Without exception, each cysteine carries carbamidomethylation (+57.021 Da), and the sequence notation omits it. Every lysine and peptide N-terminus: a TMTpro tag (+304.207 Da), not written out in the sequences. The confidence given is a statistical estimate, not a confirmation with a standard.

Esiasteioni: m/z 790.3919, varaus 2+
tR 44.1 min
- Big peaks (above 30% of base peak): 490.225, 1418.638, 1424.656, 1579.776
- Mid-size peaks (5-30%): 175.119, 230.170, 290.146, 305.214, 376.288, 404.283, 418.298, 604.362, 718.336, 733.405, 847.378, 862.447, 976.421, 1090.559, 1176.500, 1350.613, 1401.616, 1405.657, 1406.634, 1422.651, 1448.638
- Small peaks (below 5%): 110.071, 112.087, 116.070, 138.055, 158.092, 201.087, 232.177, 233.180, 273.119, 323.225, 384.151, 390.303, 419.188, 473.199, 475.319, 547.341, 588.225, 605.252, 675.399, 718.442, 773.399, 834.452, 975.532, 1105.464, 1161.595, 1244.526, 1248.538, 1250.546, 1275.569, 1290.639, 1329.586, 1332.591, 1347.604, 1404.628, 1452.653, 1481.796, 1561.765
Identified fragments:
- y1+ +R, 175.119
- y2+ +D, 290.146
- y3+ +E, 419.188
- y4+ +A, 490.225
- y5+ +D, 605.252
- y6+ +L, 718.336
- y7+ +E, 847.378
- y8+ +E, 976.421
- y9+ +E, 1105.464
- y10+ +A, 1176.500
- b1+ +V, 404.283
- b2+ +A, 475.319
- b3+ +E, 604.362
- b4+ +E, 733.405
- b5+ +E, 862.447
- b6+ +L, 975.532
- b7+ +D, 1090.559
- b8+ +A, 1161.595
- b9+ +E, 1290.639
- b10+ +D, 1405.657
- y1-NH3+, 158.092
- y2-NH3+, 273.119
- y4-NH3+, 473.199
- y5-NH3+, 588.225
- a1+, 376.288
- a5+, 834.452
- p+, 1579.776
- imm(R-NH3), 112.087
- whole tag, 305.214
Best match: VAEEELDAEDR (99%)
Modifications: only the fixed ones
Formula: C59[13C]7H107N15[15N]2O27
Monoisotopic mass: 1578.7698 Da
Error: -0.3 ppm
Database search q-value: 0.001
Protein's organism: Rattus norvegicus
Order not fixed by the main ion series: none

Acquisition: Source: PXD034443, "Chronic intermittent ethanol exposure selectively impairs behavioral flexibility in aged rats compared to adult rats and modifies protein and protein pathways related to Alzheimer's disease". Source species: Rattus norvegicus. The sample: material: hippocampus; time: young adult (8 weeks old at start); tmt mix: ethanol gavage and water gavage rats; fraction: 21. Cleaved with trypsin. Analysis was carried out on Q Exactive HF.